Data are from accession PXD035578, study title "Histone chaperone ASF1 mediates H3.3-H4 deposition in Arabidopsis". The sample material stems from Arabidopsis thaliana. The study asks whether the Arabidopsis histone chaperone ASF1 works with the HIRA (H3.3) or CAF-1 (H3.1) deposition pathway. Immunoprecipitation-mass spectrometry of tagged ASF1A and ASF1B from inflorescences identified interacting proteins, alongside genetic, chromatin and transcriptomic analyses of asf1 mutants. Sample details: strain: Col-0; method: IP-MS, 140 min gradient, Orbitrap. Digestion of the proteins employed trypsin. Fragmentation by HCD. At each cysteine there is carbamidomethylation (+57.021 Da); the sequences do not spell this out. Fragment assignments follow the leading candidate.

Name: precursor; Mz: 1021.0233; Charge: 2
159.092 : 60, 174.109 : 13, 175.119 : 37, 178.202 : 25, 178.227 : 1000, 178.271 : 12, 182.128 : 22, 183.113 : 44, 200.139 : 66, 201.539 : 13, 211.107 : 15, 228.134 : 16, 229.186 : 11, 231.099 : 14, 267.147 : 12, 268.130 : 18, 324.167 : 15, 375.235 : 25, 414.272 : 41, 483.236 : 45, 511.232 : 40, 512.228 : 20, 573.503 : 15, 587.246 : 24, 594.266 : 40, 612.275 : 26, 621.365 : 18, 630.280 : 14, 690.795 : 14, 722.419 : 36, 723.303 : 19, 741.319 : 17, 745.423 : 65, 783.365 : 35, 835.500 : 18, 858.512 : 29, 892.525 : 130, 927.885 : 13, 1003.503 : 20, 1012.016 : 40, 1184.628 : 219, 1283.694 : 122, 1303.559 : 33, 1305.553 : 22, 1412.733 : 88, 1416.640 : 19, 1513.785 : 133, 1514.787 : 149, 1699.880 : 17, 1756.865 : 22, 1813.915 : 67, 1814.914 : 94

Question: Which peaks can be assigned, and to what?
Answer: 175.119 (y1), 375.235 (y3), 621.365 (y5), 722.419 (y6), 835.500 (y7), 892.525 (y8), 1184.628 (y10), 1283.694 (y11), 1412.733 (y12), 1513.785 (y13), 1699.880 (y14), 1756.865 (y15), 1813.915 (y16), 228.134 (b2), 211.107 (b2-NH3), 267.147 (b3-H2O), 268.130 (b3-NH3), 324.167 (b4-H2O), 511.232 (b5-NH3), 612.275 (b6-NH3), 741.319 (b7-NH3), 200.139 (a2), 1012.016 (parent-H2O^2), 231.099 (internal TE), 159.092 (imm W), 1514.787 (y13 isotope), 1814.914 (y16 isotope)

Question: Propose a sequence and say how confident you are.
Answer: QVGGWTEVYEGLTFVTVR (confidence 99%)

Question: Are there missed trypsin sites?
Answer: None present.

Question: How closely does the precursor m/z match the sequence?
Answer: The error is +0.2 ppm, given a calculated m/z of 1021.0231.

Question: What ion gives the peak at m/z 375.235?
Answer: m/z 375.235, ion y3, the last 3 residues (TVR), charge 1+.

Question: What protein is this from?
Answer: Serine carboxypeptidase-like 25 (SCPL25, Q8L9Y0), residues 426 to 443 (shared; other genes: 1).